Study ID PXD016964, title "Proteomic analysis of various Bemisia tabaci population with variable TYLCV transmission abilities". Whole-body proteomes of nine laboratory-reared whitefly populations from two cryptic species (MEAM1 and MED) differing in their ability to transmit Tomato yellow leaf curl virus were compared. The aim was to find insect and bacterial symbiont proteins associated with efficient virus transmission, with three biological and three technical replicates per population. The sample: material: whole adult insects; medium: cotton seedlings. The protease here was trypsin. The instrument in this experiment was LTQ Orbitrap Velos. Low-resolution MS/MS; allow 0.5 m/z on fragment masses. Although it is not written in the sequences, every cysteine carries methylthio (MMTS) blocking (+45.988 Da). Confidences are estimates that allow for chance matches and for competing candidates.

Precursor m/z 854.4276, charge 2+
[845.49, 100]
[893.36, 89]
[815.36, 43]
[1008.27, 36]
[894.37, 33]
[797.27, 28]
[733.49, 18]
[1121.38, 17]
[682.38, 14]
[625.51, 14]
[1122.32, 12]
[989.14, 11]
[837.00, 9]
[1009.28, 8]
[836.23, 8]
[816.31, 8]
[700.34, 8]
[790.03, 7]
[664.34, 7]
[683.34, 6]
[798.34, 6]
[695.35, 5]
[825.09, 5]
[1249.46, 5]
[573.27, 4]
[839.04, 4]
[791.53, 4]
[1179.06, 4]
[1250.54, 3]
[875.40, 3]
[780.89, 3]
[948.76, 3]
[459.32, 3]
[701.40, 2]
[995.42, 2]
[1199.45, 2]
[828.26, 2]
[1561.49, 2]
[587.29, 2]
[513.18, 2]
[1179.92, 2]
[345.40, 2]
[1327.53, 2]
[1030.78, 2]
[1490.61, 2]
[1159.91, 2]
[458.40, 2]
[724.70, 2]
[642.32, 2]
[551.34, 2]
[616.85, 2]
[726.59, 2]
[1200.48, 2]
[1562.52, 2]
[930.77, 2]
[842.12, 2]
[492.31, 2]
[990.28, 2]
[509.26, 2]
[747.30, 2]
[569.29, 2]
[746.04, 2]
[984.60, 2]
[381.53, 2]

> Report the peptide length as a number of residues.
15 residues in total.

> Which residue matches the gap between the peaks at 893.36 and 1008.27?
The difference is 114.91, which corresponds to aspartate (D), residue mass 115.03.

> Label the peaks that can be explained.
- b4, 459.32
- y4, 509.26
- b5, 587.29
- y11^2+, 625.51
- b6-18, 682.38
- y6, 695.35
- b6, 700.34
- b6 isotope, 701.40
- y13^2+, 733.49
- y14^2+, 790.03
- b7-18, 797.27
- b7, 815.36
- b7 isotope, 816.31
- parent-18^2+, 845.49
- y8-18, 875.40
- y8, 893.36
- y8 isotope, 894.37
- b9-18, 995.42
- y9, 1008.27
- y9 isotope, 1009.28
- y10, 1121.38
- y10 isotope, 1122.32
- b11, 1199.45
- b11 isotope, 1200.48
- y11, 1249.46
- y11 isotope, 1250.54
- b12, 1327.53
- b13, 1490.61

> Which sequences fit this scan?
EITDKLDPTGEQYAK [confident, 99%]